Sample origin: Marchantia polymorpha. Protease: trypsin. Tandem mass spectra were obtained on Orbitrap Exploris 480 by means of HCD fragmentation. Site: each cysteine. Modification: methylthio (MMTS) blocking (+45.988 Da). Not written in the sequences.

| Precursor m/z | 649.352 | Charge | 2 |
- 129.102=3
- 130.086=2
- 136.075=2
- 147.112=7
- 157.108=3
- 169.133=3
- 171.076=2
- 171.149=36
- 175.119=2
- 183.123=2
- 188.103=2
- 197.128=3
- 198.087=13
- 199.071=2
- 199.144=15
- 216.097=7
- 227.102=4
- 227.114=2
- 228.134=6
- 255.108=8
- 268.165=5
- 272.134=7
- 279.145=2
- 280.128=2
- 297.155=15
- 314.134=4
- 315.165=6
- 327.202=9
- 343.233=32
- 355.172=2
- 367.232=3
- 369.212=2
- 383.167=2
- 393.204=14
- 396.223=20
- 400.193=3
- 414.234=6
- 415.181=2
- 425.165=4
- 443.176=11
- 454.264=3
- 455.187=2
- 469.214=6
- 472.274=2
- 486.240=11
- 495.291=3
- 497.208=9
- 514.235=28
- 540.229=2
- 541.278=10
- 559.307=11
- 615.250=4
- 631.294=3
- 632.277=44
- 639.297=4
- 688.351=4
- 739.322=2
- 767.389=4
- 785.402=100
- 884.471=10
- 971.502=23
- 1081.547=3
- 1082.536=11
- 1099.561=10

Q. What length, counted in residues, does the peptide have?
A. Length: 12 residues.

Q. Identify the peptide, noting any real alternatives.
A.
1. VVQSVPESEPVK (0.99)

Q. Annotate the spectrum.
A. 785.402 is y7; 171.149 is a2; 343.233 is y3; 971.502 is y9; 396.223 is b4-H2O; 199.144 is b2; 297.155 is VQS-H2O internal; 393.204 is y7 2+; 198.087 is QS-H2O internal; 559.307 is y5; 1082.536 is y10-NH3; 443.176 is PESE internal; 884.471 is y8; 1099.561 is y10; 541.278 is y10-H2O 2+; 327.202 is b3; 147.112 is y1; 216.097 is QS internal; 414.234 is b4; 228.134 is VQ internal; 315.165 is VQS internal; 227.102 is PE internal; 688.351 is y6; 767.389 is y7-H2O; 639.297 is PESEPV internal; 314.134 is PES internal; 129.102 is y1-H2O; 197.128 is VP internal; 495.291 is b5-H2O; 169.133 is VP-CO internal; 454.264 is y4-H2O; 1081.547 is y10-H2O; 472.274 is y4; 130.086 is y1-NH3; 540.229 is PESEP internal; 188.103 is QS-CO internal

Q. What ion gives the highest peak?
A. At m/z 785.402: y7, corresponding to the last 7 residues (PESEPVK), charge 1+.

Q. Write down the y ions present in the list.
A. y1, y3, y4, y5, y6, y7, y8, y9 and y10.

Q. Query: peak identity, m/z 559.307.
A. The ion y5 accounts for m/z 559.307: the last 5 residues (SEPVK), charge 1+.